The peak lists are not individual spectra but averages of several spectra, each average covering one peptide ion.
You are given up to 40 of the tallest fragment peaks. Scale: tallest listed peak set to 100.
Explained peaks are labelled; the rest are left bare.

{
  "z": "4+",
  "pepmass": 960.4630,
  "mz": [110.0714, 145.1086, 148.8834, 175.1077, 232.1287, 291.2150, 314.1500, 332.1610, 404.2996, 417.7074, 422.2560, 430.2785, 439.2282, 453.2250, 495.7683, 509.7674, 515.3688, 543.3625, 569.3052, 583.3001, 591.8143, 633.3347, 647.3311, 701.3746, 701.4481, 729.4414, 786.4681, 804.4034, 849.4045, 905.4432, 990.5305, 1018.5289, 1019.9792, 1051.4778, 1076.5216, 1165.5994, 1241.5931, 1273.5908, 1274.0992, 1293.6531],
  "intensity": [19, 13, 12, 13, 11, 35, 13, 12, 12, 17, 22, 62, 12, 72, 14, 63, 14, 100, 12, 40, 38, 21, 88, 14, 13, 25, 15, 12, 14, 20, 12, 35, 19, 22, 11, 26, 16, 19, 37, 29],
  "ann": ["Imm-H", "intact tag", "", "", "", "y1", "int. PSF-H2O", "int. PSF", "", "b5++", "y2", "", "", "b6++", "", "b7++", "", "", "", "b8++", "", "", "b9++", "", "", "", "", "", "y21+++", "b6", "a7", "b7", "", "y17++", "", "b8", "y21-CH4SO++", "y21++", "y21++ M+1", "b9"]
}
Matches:
- (+144.10)-FRC(+57.02)PEALFQPSFLGM(+15.99)ESC(+57.02)GIHETTFNSIMK(+144.10): 70%
- (+144.10)-FRC(+57.02)PEALFQPSFLGMESC(+57.02)GIHETTFNSIM(+15.99)K(+144.10): 20%
The site of the modification is ambiguous.

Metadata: The sample under study is from Plasmodium falciparum. The experiment used HCD for fragmentation.